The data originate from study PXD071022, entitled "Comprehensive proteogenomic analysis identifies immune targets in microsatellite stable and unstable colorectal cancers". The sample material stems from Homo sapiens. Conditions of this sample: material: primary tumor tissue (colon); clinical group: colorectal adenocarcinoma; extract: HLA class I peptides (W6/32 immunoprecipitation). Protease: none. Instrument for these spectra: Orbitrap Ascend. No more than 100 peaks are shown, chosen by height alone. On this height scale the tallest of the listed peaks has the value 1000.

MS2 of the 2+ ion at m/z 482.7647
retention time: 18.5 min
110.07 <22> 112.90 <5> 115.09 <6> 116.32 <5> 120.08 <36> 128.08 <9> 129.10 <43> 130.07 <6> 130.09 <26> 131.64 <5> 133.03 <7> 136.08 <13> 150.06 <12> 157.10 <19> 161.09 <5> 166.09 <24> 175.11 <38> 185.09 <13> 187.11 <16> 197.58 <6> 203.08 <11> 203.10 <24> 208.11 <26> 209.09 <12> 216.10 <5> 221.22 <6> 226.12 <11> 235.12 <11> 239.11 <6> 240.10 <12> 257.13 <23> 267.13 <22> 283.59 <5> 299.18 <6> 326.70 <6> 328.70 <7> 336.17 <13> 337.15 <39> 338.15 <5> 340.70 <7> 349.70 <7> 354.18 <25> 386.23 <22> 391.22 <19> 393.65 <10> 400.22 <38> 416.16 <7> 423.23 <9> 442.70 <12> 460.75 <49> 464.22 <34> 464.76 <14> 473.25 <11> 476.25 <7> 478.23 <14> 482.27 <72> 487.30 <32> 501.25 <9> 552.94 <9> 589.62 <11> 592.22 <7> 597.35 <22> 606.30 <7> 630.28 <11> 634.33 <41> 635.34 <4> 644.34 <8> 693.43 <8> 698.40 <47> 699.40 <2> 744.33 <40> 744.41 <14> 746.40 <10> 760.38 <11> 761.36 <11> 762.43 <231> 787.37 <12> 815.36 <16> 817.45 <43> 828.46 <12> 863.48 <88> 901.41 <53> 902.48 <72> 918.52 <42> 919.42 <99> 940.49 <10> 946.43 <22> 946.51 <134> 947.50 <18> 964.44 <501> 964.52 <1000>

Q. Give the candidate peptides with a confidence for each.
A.
- TTKRPNTF (0.99)

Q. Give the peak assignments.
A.
166.09: y1
267.13: y2
478.23: y4
634.33: y5
762.43: y6
863.48: y7
203.10: b2
487.30: b4
698.40: b6
349.70: b6^2
400.22: b7^2
744.41: y6-H2O
423.23: y7-H2O^2
185.09: b2-H2O
340.70: b6-H2O^2
391.22: b7-H2O^2
175.11: a2
964.52: prec
120.08: Imm-F
635.34: y5 13C
699.40: b6 13C